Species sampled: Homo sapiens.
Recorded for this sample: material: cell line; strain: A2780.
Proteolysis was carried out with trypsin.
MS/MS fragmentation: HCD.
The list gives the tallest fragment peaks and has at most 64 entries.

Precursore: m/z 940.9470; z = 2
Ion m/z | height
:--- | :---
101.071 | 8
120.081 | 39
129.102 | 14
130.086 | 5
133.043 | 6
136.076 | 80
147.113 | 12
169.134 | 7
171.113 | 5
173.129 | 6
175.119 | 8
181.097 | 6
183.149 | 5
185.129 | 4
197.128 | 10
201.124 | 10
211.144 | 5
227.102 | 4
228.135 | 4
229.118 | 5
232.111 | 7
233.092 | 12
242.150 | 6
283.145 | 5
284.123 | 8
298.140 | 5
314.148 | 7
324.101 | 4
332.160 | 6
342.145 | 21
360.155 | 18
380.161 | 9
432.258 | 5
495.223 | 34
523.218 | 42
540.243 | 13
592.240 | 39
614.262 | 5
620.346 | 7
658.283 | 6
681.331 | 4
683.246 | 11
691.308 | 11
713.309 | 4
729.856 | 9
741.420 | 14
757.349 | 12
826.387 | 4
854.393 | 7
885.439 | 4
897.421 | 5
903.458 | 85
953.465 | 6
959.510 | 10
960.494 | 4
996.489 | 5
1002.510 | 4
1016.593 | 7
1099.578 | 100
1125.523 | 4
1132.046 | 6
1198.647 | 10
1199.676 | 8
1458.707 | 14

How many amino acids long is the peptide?
Residues: 16.

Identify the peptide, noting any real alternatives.
- (pyro)-QTFYC(cam)VPVPGESTWVK (0.99)

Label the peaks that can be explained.
mz,ion
147.113,y1
432.258,y3
620.346,y5
903.458,y8
1099.578,y10
1198.647,y11
885.439,y15^2+
360.155,b3
523.218,b4
683.246,b5
129.102,y1-H2O
130.086,y1-NH3
342.145,b3-H2O
332.160,a3
495.223,a4
169.134,internal VP-CO
197.128,internal VP
284.123,internal PGE
324.101,internal YC(cam)
658.283,internal PGESTW
101.071,immonium Q
120.081,immonium F
133.043,immonium C(cam)
136.076,immonium Y

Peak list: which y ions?
y1, y3, y5, y8, y10, y11 and y15.

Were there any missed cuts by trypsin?
Missed sites: 0.